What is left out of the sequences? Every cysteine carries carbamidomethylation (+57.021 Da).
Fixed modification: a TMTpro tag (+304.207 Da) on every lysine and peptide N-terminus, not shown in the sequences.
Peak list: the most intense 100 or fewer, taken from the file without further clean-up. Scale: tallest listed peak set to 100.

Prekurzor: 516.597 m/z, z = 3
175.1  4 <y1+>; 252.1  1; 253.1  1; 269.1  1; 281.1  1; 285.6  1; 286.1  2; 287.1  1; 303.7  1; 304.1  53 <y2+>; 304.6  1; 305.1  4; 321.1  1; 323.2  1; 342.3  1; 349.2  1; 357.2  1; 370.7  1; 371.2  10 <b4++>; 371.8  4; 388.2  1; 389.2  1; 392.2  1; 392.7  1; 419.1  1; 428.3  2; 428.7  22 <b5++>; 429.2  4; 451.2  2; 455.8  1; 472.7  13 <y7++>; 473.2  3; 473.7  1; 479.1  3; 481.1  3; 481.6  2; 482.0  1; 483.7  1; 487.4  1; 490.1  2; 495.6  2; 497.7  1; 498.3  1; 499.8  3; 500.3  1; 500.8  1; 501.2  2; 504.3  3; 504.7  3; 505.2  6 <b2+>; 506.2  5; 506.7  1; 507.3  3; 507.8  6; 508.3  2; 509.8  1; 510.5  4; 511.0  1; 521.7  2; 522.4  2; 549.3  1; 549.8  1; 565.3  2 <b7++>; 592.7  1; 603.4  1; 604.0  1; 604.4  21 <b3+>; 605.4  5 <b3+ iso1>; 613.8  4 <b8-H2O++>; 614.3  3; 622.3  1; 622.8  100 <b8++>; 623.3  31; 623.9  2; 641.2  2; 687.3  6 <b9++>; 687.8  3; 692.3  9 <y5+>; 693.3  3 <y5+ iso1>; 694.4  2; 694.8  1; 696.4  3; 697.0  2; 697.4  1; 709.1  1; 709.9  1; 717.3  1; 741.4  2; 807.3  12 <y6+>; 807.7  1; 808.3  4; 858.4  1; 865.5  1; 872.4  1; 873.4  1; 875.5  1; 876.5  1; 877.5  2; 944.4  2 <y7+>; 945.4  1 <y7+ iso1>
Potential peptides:
* SIVHDWSDER, high
Modifications: only the fixed ones | Calculated monoisotopic mass: 1546.7701 Da | Matched intensity: 63% | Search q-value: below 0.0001 | Precursor neutral mass: 1546.769 Da

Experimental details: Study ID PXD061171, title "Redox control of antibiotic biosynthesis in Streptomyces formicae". Sample from Streptomyces formicae. Sample conditions: material: whole-cell biomass; medium: SFM agar; time: 5 days growth. Digested with trypsin. Spectra were acquired by CID fragmentation; the instrument was Orbitrap Eclipse. Fragment m/z values are accurate only to about 0.5.